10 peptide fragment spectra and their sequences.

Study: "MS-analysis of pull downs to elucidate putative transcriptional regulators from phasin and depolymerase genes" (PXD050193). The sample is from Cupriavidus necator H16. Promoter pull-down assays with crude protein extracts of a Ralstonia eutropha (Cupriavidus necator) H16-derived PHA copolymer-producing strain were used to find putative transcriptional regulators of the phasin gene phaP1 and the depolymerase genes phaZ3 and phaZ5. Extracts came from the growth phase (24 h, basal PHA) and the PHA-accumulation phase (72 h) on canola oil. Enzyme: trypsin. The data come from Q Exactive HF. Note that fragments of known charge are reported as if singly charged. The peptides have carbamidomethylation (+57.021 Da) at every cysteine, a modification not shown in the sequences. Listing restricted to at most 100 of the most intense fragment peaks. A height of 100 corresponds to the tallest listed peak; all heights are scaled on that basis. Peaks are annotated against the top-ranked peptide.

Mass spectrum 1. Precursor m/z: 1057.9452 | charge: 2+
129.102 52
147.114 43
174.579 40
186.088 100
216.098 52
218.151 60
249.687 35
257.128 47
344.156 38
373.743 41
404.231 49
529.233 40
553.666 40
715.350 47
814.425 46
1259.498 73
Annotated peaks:
mz,ion
147.114,y1 +K
218.151,y2 +A
404.231,y3 +W
1259.498,y11
186.088,b2 +GQ
529.233,b5 +SQQ
129.102,y1-H2O
216.098,int QS
257.128,int QQ
344.156,int QSQ
ID: GQSQQQQASDDGACYSWAK (90%)

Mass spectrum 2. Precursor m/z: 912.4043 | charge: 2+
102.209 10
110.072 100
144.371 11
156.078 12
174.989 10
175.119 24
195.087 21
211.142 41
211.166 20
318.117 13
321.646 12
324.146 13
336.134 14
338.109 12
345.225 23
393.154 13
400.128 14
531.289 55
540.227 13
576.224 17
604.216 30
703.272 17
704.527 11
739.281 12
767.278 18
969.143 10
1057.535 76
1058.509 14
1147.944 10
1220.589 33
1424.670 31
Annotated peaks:
mz,ion
175.119,y1 +R
345.225,y3 +GL
531.289,y5 +GE
1057.535,y10
1220.589,y11 +Y
1424.670,y13 +GF
400.128,b3 +M(ox)DH
604.216,b5 +GF
767.278,b6 +Y
393.154,b4-CH4SO
576.224,a5
739.281,a6
195.087,int HG
110.072,imm. H
ID: M(ox)DHGFYPSNLDGEGLR (90%)

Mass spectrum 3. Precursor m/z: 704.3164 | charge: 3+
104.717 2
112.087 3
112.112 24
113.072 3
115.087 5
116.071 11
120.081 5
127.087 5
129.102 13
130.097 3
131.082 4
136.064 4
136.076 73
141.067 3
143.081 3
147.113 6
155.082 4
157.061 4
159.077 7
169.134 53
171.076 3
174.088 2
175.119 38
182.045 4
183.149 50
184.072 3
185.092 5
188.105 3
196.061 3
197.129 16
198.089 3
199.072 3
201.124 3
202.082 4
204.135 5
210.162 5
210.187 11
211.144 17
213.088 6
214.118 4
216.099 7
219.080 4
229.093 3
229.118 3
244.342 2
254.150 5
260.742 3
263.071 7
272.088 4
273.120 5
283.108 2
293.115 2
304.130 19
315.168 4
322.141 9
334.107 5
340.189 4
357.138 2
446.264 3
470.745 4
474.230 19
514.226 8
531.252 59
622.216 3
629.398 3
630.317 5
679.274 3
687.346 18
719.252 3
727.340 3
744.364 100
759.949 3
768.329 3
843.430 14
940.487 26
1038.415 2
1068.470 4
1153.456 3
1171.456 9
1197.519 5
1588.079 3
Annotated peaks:
mz,ion
175.119,y1 +R
474.230,y4 +PSD
531.252,y5 +G
630.317,y6 +V
687.346,y7 +G
744.364,y8 +G
843.430,y9 +V
940.487,y10 +P
470.745,y10^2
159.077,b2 +GT
322.141,b3 +Y
768.329,b7
1171.456,b11
273.120,y2-NH3
514.226,y5-NH3
727.340,y8-NH3
141.067,b2-H2O
304.130,b3-H2O
679.274,b6-H2O
1038.415,b10-H2O
1153.456,b11-H2O
131.082,a2
127.087,int GP-CO
155.082,int GP
169.134,int PV-CO
174.088,int NS-CO
184.072,int NS-H2O
185.092,int PS
197.129,int PV
201.124,int LD-CO
202.082,int NS
213.088,int DP
214.118,int VGG
219.080,int M(ox)A
229.118,int LD
254.150,int PVG
263.071,int DM(ox)
334.107,int DM(ox)A
357.138,int GPSD
112.087,imm. R-NH3
136.076,imm. Y
ID: GTYLDM(ox)ANSSDPVGGVGPSDR (99%)

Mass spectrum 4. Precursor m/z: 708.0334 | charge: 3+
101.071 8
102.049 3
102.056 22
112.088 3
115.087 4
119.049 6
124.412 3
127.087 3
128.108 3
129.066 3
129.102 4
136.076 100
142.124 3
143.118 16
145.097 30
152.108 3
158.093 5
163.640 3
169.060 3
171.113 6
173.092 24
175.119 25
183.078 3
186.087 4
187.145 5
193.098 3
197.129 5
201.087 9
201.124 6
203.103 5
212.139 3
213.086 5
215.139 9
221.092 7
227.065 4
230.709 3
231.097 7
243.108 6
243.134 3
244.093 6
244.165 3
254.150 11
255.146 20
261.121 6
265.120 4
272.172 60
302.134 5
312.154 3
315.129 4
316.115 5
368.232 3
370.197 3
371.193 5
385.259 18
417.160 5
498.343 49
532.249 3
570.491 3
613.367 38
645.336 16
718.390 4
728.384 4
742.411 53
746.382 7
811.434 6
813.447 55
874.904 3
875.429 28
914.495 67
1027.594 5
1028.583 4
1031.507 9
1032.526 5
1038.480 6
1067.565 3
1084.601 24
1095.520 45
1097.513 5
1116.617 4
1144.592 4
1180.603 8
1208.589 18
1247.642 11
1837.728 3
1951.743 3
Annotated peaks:
mz,ion
175.119,y1 +R
272.172,y2 +P
385.259,y3 +L
498.343,y4 +I
613.367,y5 +D
742.411,y6 +E
813.447,y7 +A
914.495,y8 +T
1027.594,y9 +L
1084.601,y10 +G
1247.642,y11 +Y
645.336,b5
746.382,b6 +T
875.429,b7 +E
1038.480,b8 +Y
1095.520,b9 +G
1208.589,b10 +L
158.093,y1-NH3
255.146,y2-NH3
368.232,y3-NH3
1067.565,y10-NH3
127.087,b2-NH3^2
728.384,b6-H2O
811.434,b7-CH4SO
718.390,a6
1180.603,a10
143.118,int GL-CO
145.097,int TA-CO
171.113,int GL
173.092,int TA
183.078,int AE-H2O
187.145,int LT-CO
193.098,int YG-CO
197.129,int LT-H2O
201.087,int AE
203.103,int TE-CO
213.086,int TE-H2O
215.139,int LT
221.092,int YG
231.097,int TE
302.134,int TAE
316.115,int AED
417.160,int TAED
102.056,imm. E
112.088,imm. R-NH3
136.076,imm. Y
ID: IRDLM(ox)TEYGLTAEDILPR (99%)

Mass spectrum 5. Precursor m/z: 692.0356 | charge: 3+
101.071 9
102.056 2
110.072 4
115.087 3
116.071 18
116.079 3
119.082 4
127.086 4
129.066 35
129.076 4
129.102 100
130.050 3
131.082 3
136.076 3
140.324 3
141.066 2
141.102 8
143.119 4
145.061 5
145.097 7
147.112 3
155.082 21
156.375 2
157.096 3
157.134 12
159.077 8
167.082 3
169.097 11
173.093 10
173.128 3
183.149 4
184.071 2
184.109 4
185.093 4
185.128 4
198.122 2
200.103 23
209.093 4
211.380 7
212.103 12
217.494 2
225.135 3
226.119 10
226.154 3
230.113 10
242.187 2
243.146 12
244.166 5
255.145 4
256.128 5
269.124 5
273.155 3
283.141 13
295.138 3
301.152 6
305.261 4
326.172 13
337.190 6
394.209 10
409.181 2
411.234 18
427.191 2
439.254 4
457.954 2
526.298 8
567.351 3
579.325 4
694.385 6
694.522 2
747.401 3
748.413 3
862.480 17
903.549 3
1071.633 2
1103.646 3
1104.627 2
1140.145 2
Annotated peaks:
mz,ion
116.071,y1 +P
244.166,y2 +K
526.298,y5 +PAN
694.385,y7 +PA
862.480,y9 +PA
1103.646,y11 +LK
129.066,b2 +AG
200.103,b3 +A
301.152,b4 +T
226.154,y2-H2O
411.234,y4-H2O
283.141,b4-H2O
427.191,b6-H2O
101.071,a2
273.155,a4
212.103,int GAT-H2O
230.113,int GAT
326.172,int PLD
337.190,int PAPA
439.254,int PLDL
567.351,int PLDLK
579.325,int PAPANK
ID: AGATGSGGSPLDLKPAPAPANKP (90%)

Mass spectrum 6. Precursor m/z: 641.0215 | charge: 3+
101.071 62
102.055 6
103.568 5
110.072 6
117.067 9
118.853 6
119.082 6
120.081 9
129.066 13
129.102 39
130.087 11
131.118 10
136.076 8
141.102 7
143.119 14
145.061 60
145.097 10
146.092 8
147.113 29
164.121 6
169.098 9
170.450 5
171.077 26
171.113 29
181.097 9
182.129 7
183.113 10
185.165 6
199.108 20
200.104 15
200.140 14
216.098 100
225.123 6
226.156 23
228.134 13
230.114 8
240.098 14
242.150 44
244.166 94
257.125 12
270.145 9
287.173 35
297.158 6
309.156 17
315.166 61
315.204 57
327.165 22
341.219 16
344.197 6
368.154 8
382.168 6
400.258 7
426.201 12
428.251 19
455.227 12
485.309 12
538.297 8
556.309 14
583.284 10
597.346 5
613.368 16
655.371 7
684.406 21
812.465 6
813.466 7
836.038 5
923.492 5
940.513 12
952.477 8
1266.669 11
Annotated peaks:
mz,ion
147.113,y1 +K
244.166,y2 +P
315.204,y3 +A
485.309,y5 +AV
613.368,y6 +Q
684.406,y7 +A
812.465,y8 +Q
940.513,y9 +Q
1266.669,y12 +PTQ
145.061,b2 +SG
216.098,b3 +A
315.166,b4 +V
428.251,b5 +L
556.309,b6 +Q
655.371,b7 +V
129.102,y1-H2O
130.087,y1-NH3
226.156,y2-H2O
923.492,y9-NH3
297.158,b4-H2O
538.297,b6-H2O
117.067,a2
287.173,a4
400.258,a5
129.066,int GA
141.102,int AP-CO
143.119,int AV-CO
169.098,int AP
171.113,int AV
181.097,int PT-H2O
199.108,int PT
200.104,int QA
200.140,int QV-CO
228.134,int QV
230.114,int TQ
242.150,int LQ
257.125,int QQ
309.156,int PTQ-H2O
327.165,int PTQ
341.219,int VLQ
455.227,int PTQQ
583.284,int PTQQQ
101.071,imm. Q
ID: SGAVLQVPTQQQAQAVAPK (99%)

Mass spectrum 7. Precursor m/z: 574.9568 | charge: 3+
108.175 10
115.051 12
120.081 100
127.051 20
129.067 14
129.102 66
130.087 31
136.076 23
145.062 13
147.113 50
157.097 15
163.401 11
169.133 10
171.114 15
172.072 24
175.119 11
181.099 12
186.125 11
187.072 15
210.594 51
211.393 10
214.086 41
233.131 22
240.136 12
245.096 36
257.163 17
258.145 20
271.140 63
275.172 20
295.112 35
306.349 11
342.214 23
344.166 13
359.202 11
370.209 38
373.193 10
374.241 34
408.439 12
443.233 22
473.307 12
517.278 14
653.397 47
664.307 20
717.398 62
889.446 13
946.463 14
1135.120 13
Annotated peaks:
mz,ion
147.113,y1 +K
275.172,y2 +Q
374.241,y3 +V
473.307,y4 +V
717.398,y6 +PM(ox)
359.202,y6^2
889.446,y8 +GD
946.463,y9 +G
157.097,b2 +VG
271.140,b3 +N
370.209,b4 +V
517.278,b5 +F
664.307,b6 +M(ox)
130.087,y1-NH3
257.163,y2-H2O
258.145,y2-NH3
653.397,y6-CH4SO
129.102,a2
342.214,a4
115.051,int GG
171.114,int IG
172.072,int GN
245.096,int PM(ox)
295.112,int FM(ox)
344.166,int PM(ox)V
443.233,int PM(ox)VV
120.081,imm. F
ID: VGNVFM(ox)IGGDPM(ox)VVQK (99%)

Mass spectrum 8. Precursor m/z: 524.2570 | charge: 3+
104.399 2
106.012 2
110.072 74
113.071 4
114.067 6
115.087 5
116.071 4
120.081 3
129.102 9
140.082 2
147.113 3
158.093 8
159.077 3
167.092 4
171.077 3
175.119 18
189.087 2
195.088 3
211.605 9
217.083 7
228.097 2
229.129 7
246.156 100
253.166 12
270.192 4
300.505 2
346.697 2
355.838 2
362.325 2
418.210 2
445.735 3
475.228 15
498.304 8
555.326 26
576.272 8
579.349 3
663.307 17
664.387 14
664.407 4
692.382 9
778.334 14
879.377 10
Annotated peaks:
mz,ion
175.119,y1 +R
246.156,y2 +A
418.210,y4 +GD
475.228,y5 +G
576.272,y6 +T
663.307,y7 +S
778.334,y8 +D
879.377,y9 +T
270.192,b2 +LR
498.304,b4 +VE
555.326,b5 +G
692.382,b6 +H
346.697,b6^2
158.093,y1-NH3
229.129,y2-NH3
253.166,b2-NH3
445.735,b8-H2O^2
664.387,a6
159.077,int TG
167.092,int GH-CO
171.077,int ST-H2O
189.087,int ST
195.088,int GH
217.083,int TD
110.072,imm. H
ID: LRVEGHTDSTGGDAR (99%)

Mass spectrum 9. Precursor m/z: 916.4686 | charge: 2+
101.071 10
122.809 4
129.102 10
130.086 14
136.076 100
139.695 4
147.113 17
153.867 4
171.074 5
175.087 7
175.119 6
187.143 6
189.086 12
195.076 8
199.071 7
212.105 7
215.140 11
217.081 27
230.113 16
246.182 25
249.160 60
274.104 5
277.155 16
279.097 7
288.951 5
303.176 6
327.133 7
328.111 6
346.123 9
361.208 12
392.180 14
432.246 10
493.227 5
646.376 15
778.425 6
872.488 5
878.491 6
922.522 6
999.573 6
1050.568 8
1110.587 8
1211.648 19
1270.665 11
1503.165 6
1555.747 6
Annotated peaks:
mz,ion
147.113,y1 +K
246.182,y2 +V
361.208,y3 +D
432.246,y4 +A
646.376,y6 +TL
922.522,y8 +YI
1110.587,y10 +ST
1211.648,y11 +T
277.155,b2 +LY
392.180,b3 +D
493.227,b4 +T
129.102,y1-H2O
130.086,y1-NH3
249.160,a2
171.074,int TS-H2O
187.143,int IT-CO
189.086,int TS
199.071,int DT-H2O
212.105,int TQ-H2O
215.140,int IT
217.081,int DT
230.113,int TQ
279.097,int YD
101.071,imm. Q
136.076,imm. Y
ID: LYDTQTSTYITLADVK (99%)

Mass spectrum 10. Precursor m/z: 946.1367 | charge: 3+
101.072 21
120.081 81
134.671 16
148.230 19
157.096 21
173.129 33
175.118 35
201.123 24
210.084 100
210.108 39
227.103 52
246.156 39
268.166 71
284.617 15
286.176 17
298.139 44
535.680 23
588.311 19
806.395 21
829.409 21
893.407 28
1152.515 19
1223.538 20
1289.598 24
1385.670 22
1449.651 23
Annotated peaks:
mz,ion
175.118,y1 +R
246.156,y2 +A
588.311,y5 +ENV
806.395,y7 +AM(ox)
893.407,y8 +S
1152.515,y10 +MQ
1223.538,y11 +A
1449.651,y13 +PE
286.176,b3 +ATL
268.166,b3-H2O
173.129,int LS-CO
201.123,int LS
227.103,int PE
298.139,int PEA
101.072,imm. Q
120.081,imm. F
ID: ATLVALQTFGNALSPEAMQSAM(ox)ENVAR (90%)